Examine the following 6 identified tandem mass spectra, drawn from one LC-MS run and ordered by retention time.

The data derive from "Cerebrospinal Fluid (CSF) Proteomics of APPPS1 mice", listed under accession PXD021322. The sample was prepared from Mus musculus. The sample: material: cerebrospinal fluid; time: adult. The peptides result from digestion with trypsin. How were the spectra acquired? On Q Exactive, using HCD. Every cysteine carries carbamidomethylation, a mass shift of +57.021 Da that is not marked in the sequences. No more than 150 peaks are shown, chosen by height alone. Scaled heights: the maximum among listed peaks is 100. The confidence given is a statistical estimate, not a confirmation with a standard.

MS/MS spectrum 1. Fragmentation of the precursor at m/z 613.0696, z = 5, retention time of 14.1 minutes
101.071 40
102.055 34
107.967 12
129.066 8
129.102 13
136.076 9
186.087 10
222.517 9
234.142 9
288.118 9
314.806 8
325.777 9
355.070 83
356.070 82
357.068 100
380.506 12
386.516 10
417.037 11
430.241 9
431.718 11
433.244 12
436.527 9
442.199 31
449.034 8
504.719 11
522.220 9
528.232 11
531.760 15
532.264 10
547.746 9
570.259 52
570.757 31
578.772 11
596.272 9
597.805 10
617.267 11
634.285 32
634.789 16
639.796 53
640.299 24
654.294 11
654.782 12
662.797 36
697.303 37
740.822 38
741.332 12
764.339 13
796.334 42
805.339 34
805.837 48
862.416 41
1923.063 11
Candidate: TEKHQSEQGNQGQESDSEAEGEDKAAGSK, probability 0.90
Modified residues: none
Monoisotopic mass: 3060.3140 Da
Matched intensity: 61%
Bonds covered: 12 of 28
From protein: SPARC-like protein 1 (Sparcl1, P70663)
Position in protein: 256-284
Observed mass: 3060.312 Da
Marked peaks:
234.142,y2
433.244,y5
862.416,y9
431.718,y9^2+
531.760,y11^2+
596.272,y12^2+
639.796,y13^2+
697.303,y14^2+
740.822,y15^2+
805.339,y16^2+
570.259,b10^2+
380.506,b10^3+
634.285,b11^2+
662.797,b12^2+
442.199,b12^3+
129.102,y1-H2O
796.334,y16-H2O^2+
504.719,b9-NH3^2+
654.294,b12-NH3^2+
129.066,AG internal
186.087,QG internal
288.118,SEA internal
101.071,imm(Q)
102.055,imm(E)
532.264,y11^2+ isotope
570.757,b10^2+ isotope
634.789,b11^2+ isotope
640.299,y13^2+ isotope
805.837,y16^2+ isotope

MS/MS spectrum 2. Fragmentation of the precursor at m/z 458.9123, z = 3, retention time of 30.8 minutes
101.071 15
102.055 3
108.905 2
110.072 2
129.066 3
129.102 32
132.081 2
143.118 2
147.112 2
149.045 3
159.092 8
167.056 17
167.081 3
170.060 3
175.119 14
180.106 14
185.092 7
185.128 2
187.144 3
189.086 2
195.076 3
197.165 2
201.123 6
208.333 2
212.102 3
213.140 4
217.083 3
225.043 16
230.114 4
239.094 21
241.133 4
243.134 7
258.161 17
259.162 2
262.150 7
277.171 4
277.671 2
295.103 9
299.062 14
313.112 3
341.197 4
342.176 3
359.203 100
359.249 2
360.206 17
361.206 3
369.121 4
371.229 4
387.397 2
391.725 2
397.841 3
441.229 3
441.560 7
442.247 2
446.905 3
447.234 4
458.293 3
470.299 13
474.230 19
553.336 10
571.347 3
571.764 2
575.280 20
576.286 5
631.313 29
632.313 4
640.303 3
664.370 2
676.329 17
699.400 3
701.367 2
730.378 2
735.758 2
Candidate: KLEVTQTTDPSR, probability 0.99
Modified residues: none
Monoisotopic mass: 1373.7151 Da
Matched intensity: 55%
Bonds covered: 9 of 11
Observed mass: 1373.715 Da
Marked peaks:
175.119,y1
262.150,y2
359.203,y3
180.106,y3^2+
474.230,y4
575.280,y5
676.329,y6
371.229,b3
470.299,b4
571.347,b5
699.400,b6
341.197,y3-H2O
342.176,y3-NH3
553.336,b5-H2O
277.171,b5-H2O^2+
391.725,b7-H2O^2+
442.247,b8-H2O^2+
167.081,PS-H2O internal
185.092,PS internal
189.086,TD-CO internal
201.123,VT internal
212.102,TQ-H2O internal
217.083,TD internal
230.114,TQ internal
243.134,LE internal
101.071,imm(Q)
102.055,imm(E)
277.671,b5-H2O^2+ isotope
360.206,y3 isotope
361.206,y3 2nd isotope
576.286,y5 isotope

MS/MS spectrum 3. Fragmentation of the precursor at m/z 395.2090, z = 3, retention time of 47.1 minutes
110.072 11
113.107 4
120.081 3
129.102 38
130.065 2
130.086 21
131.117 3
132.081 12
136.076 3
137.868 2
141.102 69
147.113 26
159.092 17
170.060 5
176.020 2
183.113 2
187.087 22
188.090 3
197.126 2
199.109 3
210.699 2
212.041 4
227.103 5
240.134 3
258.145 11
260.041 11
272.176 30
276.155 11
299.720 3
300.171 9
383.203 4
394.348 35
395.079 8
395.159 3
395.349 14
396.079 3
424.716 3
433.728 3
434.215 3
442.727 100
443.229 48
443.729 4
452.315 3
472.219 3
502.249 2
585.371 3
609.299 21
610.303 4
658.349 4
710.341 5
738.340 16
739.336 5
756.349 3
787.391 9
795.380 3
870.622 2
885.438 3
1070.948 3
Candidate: LWPERPEEK, probability 0.99
Modified residues: none
Monoisotopic mass: 1182.6033 Da
Matched intensity: 60%
Bonds covered: 6 of 8
From protein: Adipocyte enhancer-binding protein 1 (Aebp1, Q640N1)
Position in protein: 262-270
Observed mass: 1182.605 Da
Marked peaks:
147.113,y1
276.155,y2
502.249,y4
658.349,y5
787.391,y6
442.727,y7^2+
300.171,b2
129.102,y1-H2O
130.086,y1-NH3
258.145,y2-H2O
130.065,y2-NH3^2+
433.728,y7-H2O^2+
434.215,y7-NH3^2+
272.176,a2
199.109,PE-CO internal
227.103,PE internal
383.203,PER internal
609.299,PERPE internal
738.340,PERPEE internal
159.092,imm(W)
443.229,y7^2+ isotope
443.729,y7^2+ 2nd isotope
610.303,PERPE internal isotope

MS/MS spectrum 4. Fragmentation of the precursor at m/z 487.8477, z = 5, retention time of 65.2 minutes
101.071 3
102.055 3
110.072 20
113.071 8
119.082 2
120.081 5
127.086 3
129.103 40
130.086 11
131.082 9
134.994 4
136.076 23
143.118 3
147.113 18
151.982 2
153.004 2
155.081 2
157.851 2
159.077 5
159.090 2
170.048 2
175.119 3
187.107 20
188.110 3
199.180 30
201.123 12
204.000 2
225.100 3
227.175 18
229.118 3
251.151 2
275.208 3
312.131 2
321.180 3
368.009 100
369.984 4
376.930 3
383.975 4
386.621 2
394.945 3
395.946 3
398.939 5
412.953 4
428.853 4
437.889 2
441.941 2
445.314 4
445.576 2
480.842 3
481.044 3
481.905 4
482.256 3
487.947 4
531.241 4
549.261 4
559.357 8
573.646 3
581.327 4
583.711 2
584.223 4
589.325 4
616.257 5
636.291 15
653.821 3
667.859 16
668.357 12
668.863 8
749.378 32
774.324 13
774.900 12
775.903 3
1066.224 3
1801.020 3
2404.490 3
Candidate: GTDKEQDIDVSSHSYTINGLKK, probability 0.90
Modified residues: none
Monoisotopic mass: 2434.1976 Da
Matched intensity: 36%
Bonds covered: 9 of 21
From protein: Neogenin (Neo1, P97798)
Position in protein: 611-632
Observed mass: 2434.202 Da
Marked peaks:
147.113,y1
275.208,y2
445.314,y4
559.357,y5
667.859,y12^2+
445.576,y12^3+
774.900,y14^2+
159.077,b2
531.241,b5
774.324,b7
129.103,y1-H2O
130.086,y1-NH3
131.082,a2
312.131,SSH internal
101.071,imm(Q)
102.055,imm(E)
110.072,imm(H)
136.076,imm(Y)
668.357,y12^2+ isotope
668.863,y12^2+ 2nd isotope

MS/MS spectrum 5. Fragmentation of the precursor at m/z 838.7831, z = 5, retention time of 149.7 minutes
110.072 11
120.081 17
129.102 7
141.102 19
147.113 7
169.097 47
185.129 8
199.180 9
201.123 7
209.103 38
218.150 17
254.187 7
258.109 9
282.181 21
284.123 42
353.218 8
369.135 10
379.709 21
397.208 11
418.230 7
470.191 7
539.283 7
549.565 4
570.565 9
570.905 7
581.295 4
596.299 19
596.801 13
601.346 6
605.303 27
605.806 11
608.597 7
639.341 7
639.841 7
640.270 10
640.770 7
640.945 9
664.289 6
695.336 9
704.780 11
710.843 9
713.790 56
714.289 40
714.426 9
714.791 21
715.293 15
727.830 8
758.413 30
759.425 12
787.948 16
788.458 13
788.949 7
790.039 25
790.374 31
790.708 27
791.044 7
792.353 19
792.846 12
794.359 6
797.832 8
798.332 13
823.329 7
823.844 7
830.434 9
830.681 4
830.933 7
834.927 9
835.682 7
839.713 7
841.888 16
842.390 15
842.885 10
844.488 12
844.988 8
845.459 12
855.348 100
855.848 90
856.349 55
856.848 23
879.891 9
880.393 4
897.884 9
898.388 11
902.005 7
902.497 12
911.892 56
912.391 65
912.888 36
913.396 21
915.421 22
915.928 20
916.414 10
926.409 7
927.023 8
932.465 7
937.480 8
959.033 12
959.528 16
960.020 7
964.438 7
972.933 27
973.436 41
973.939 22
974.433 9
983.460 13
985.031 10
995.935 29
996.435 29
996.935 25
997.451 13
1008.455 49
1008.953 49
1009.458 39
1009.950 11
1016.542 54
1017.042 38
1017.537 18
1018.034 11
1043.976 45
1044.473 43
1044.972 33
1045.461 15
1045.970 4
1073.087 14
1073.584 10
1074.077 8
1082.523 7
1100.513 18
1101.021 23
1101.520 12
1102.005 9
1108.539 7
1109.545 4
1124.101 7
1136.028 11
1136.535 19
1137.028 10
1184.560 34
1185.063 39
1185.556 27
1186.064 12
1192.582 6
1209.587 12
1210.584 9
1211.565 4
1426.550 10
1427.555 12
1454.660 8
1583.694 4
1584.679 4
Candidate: AHCLSEVEHDTM[+15.9949]PADLPAIAADFVEDQEVCKNYAEAK, probability 0.99
Modified residues: oxidation on M12
Monoisotopic mass: 4188.8715 Da
Matched intensity: 72%
Bonds covered: 25 of 36
From protein: Albumin (Alb, P07724)
Position in protein: 311-347
Observed mass: 4188.879 Da
Marked peaks:
147.113,y1
218.150,y2
418.230,y4
581.295,y5
695.336,y6
983.460,y8
1082.523,y9
1211.565,y10
1454.660,y12
727.830,y12^2+
1583.694,y13
792.353,y13^2+
841.888,y14^2+
915.421,y15^2+
972.933,y16^2+
1008.455,y17^2+
1043.976,y18^2+
1100.513,y19^2+
1136.028,y20^2+
1184.560,y21^2+
790.039,y21^3+
209.103,b2
369.135,b3
926.409,b8
640.270,b11^2+
1426.550,b12
713.790,b12^2+
797.832,b14^2+
855.348,b15^2+
570.565,b15^3+
911.892,b16^2+
995.935,b18^2+
664.289,b18^3+
129.102,y1-H2O
201.123,y2-NH3
964.438,y16-NH3^2+
704.780,b12-H2O^2+
141.102,PA-CO internal
169.097,PA internal
185.129,AI internal
258.109,QE internal
282.181,LPA internal
284.123,PAD internal
353.218,PAIA internal
397.208,PADL internal
539.283,PAIAAD internal
110.072,imm(H)
120.081,imm(F)
570.905,b15^3+ isotope
640.770,b11^2+ isotope
714.289,b12^2+ isotope
714.791,b12^2+ 2nd isotope
715.293,b12^2+ 3rd isotope
790.374,y21^3+ isotope
790.708,y21^3+ 2nd isotope
791.044,y21^3+ 3rd isotope
798.332,b14^2+ isotope
842.390,y14^2+ isotope
842.885,y14^2+ 2nd isotope
855.848,b15^2+ isotope
856.349,b15^2+ 2nd isotope
856.848,b15^2+ 3rd isotope
912.391,b16^2+ isotope
912.888,b16^2+ 2nd isotope
913.396,b16^2+ 3rd isotope
915.928,y15^2+ isotope
973.436,y16^2+ isotope
973.939,y16^2+ 2nd isotope
974.433,y16^2+ 3rd isotope
996.435,b18^2+ isotope
996.935,b18^2+ 2nd isotope
1008.953,y17^2+ isotope
1009.458,y17^2+ 2nd isotope
1044.473,y18^2+ isotope
1044.972,y18^2+ 2nd isotope
1101.021,y19^2+ isotope
1101.520,y19^2+ 2nd isotope
1136.535,y20^2+ isotope
1137.028,y20^2+ 2nd isotope
1185.063,y21^2+ isotope
1185.556,y21^2+ 2nd isotope
1186.064,y21^2+ 3rd isotope
1427.555,b12 isotope

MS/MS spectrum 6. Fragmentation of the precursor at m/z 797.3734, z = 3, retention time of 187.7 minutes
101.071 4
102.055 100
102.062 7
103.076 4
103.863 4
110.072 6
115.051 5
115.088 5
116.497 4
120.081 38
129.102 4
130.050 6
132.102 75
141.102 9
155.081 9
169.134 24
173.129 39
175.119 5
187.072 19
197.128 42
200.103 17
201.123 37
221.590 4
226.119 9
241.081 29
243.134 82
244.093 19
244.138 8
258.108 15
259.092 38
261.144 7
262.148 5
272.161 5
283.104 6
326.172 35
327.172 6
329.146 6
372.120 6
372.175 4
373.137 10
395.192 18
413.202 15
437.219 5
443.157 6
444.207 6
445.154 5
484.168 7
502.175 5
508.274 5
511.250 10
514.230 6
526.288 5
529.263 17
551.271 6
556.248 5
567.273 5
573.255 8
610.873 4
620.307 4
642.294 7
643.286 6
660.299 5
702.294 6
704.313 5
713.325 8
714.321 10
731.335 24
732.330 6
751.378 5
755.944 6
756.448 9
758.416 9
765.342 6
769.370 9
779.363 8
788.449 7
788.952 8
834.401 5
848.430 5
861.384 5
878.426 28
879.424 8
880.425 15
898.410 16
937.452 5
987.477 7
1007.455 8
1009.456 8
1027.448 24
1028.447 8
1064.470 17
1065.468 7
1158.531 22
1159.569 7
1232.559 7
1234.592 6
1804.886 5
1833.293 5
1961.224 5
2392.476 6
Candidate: SLAQEMAFEGPAPVESLGGEEEI, probability 0.90
Modified residues: none
Monoisotopic mass: 2389.0995 Da
Matched intensity: 50%
Bonds covered: 10 of 22
From protein: Dickkopf-related protein 3 (Dkk3, Q9QUN9)
Position in protein: 327-349
Observed mass: 2389.098 Da
Marked peaks:
132.102,y1
261.144,y2
201.123,b2
272.161,b3
529.263,b5
660.299,b6
731.335,b7
1007.455,b9
1064.470,b10
1232.559,b12
243.134,y2-H2O
372.175,y3-H2O
511.250,b5-H2O
642.294,b6-H2O
643.286,b6-NH3
713.325,b7-H2O
714.321,b7-NH3
861.384,b8-NH3
173.129,a2
226.119,GPA internal
244.093,GGE internal
326.172,PVE internal
329.146,AQE internal
373.137,GGEE internal
413.202,PVES internal
445.154,GEEE internal
526.288,PVESL internal
101.071,imm(Q)
102.055,imm(E)
120.081,imm(F)
244.138,y2-H2O isotope
327.172,PVE internal isotope
1065.468,b10 isotope